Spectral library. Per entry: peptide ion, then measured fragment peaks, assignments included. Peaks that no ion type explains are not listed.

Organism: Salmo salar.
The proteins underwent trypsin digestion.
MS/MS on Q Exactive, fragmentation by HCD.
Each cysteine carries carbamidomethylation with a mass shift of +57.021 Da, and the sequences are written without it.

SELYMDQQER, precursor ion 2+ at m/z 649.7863
101.071:7 [imm(Q)]
102.055:5 [imm(E)]
136.076:29 [imm(Y)]
158.092:4 [y(1)-NH3+]
175.119:23 [y(1)+]
189.087:40 [a(2)+]
217.082:100 [b(2)+]
249.160:21 [LY-CO internal]
277.154:7 [LY internal]
304.160:5 [y(2)+]
330.165:29 [b(3)+]
432.218:5 [y(3)+]
543.257:4 [y(4)-NH3+]
560.278:26 [y(4)+]
675.305:29 [y(5)+]
806.345:47 [y(6)+]
969.408:31 [y(7)+]
Confidence: very high, 99%

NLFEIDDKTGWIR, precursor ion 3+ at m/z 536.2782
120.081:68 [imm(F)]
159.092:7 [imm(W)]
175.119:36 [y(1)+]
200.139:100 [a(2)+]
228.134:16 [b(2)+]
288.203:6 [y(2)+]
438.241:15 [y(7)++]
495.753:16 [y(8)++]
531.307:21 [y(4)+]
552.287:18 [y(9)++]
607.809:14 [y(10)-H2O++]
616.815:9 [y(10)++]
632.352:31 [y(5)+]
690.352:17 [y(11)++]
760.447:12 [y(6)+]
875.466:12 [y(7)+]
990.492:17 [y(8)+]
1103.574:11 [y(9)+]
Confidence: very high, 99%

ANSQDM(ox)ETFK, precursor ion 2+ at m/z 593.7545
120.081:19 [imm(F)]
129.102:29 [y(1)-H2O+]
130.086:23 [y(1)-NH3+]
147.112:57 [y(1)+]
158.092:15 [a(2)+]
169.060:56 [b(2)-NH3+]
186.087:100 [b(2)+]
255.107:14 [b(3)-H2O+]
256.092:18 [b(3)-NH3+]
273.117:39 [b(3)+]
276.171:8 [y(2)-H2O+]
294.180:22 [y(2)+]
395.228:14 [y(3)+]
524.262:13 [y(4)+]
671.304:17 [y(5)+]
722.328:23 [y(6)-CH4SO+]
786.325:35 [y(6)+]
897.360:13 [y(7)-NH3+]
914.387:13 [y(7)+]
937.420:28 [y(8)-CH4SO+]
1001.409:20 [y(8)+]
Confidence: very high, 99%